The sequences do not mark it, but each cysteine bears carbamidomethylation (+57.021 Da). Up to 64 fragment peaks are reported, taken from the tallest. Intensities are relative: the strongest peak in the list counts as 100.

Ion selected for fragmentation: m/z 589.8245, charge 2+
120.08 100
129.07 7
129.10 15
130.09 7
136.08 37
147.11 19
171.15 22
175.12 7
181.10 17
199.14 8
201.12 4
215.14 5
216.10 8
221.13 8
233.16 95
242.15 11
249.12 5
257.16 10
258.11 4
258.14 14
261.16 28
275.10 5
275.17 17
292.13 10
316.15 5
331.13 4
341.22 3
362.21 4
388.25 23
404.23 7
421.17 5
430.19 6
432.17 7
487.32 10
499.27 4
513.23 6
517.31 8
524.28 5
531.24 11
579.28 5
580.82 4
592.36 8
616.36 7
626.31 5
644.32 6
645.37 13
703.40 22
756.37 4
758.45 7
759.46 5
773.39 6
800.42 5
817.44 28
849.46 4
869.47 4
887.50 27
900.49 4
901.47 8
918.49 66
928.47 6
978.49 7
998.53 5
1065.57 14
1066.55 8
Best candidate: LFTNSEVIQK - secure
Modifications: none
Elemental formula: C53H87N13O17
Explained intensity: 66%
Bonds covered: 9 of 9
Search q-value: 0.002
Precursor neutral mass: 1177.634 Da
Stretches of unproven order: none
Ions assigned:
imm. F: 120.08
a2: 233.16
y8: 918.49
b2: 261.16
y7: 817.44
y3: 388.25
y6: 703.40
y1: 147.11
y2: 275.17
y1-18: 129.10
y2-17: 258.14
y9: 1065.57
IQ internal: 242.15
y2-18: 257.16
y4: 487.32
y8-17: 901.47
FT-28 internal: 221.13
TN internal: 216.10
y5: 616.36
TNSE internal: 432.17
y1-17: 130.09
NSEV internal: 430.19
b7-18: 773.39
FT internal: 249.12
SEV internal: 316.15
y7-17: 800.42
y9-18(2+): 524.28
b3: 362.21
NSE internal: 331.13
prec-18(2+): 580.82
VIQ internal: 341.22

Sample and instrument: The digestion used trypsin. Instrument | Q Exactive HF.